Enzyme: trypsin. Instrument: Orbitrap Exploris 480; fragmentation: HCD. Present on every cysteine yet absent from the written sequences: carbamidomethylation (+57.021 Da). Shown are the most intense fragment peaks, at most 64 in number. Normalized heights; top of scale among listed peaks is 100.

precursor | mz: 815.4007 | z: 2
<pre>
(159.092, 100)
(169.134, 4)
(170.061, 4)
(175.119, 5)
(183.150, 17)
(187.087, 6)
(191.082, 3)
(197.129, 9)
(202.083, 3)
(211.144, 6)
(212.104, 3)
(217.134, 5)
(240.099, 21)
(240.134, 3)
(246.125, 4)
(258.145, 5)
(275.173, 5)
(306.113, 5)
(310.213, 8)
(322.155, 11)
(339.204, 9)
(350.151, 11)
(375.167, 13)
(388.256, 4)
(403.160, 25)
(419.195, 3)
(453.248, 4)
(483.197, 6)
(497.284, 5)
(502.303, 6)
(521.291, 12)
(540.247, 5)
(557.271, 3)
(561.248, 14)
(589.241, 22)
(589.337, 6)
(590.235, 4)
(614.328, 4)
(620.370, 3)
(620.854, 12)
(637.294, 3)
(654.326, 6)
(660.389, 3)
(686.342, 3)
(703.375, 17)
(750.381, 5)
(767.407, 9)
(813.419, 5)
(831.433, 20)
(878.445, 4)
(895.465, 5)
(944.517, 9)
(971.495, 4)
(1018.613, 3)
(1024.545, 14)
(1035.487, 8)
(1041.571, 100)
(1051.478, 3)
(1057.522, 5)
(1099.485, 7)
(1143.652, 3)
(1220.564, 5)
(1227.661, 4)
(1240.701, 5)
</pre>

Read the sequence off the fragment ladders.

Neutral mass 1628.787 Da (precursor m/z 815.4007, 2+).

y series, C-terminal residue first, counted from water plus a proton (19.018):
y2 275.173: +256.155 = tentatively K + Q, order unknown
y3 388.256: +113.083 = L/I
y4 502.303: +114.047 = N
y5 589.337: +87.034 = S
y6 703.375: +114.038 = N
y7 831.433: +128.058 = Q
y8 944.517: +113.084 = L/I
y9 1041.571: +97.054 = P
y10 1227.661: +186.090 = W
From the last y ion up to MH+: 402.13 = unidentified residues

Series: b; read from: N-terminus; start: a proton (1.007):
b? 240.099: +239.092 = unidentified residues
b? 403.160: +163.061 = Y
b? 589.241: +186.081 = W

Partial sequence: [239.092 Da]YWPLQNSNL[256.155 Da]. Any L could be I.

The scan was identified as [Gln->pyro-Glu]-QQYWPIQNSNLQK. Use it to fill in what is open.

239.092 Da is [Gln->pyro-Glu]-QQ, whose residues add up to 239.091.
256.155 Da is QK, whose residues add up to 256.154.
Calculated mass 1628.795 Da; observed 1628.787 Da.

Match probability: 90%
Explained peaks: 275.173 -> y2 | 388.256 -> y3 | 502.303 -> y4 | 589.337 -> y5 | 703.375 -> y6 | 831.433 -> y7 | 944.517 -> y8 | 1041.571 -> y9 | 521.291 -> y9^2+ | 1227.661 -> y10 | 614.328 -> y10^2+ | 240.099 -> b2 | 403.160 -> b3 | 589.241 -> b4 | 258.145 -> y2-17 | 686.342 -> y6-17 | 813.419 -> y7-18 | 1024.545 -> y9-17 | 212.104 -> a2 | 375.167 -> a3 | 561.248 -> a4 | 183.150 -> internal PI-28 | 202.083 -> internal NS | 211.144 -> internal PI | 322.155 -> internal YW-28 | 339.204 -> internal PIQ | 350.151 -> internal YW | 453.248 -> internal PIQN | 654.326 -> internal PIQNSN | 159.092 -> imm. W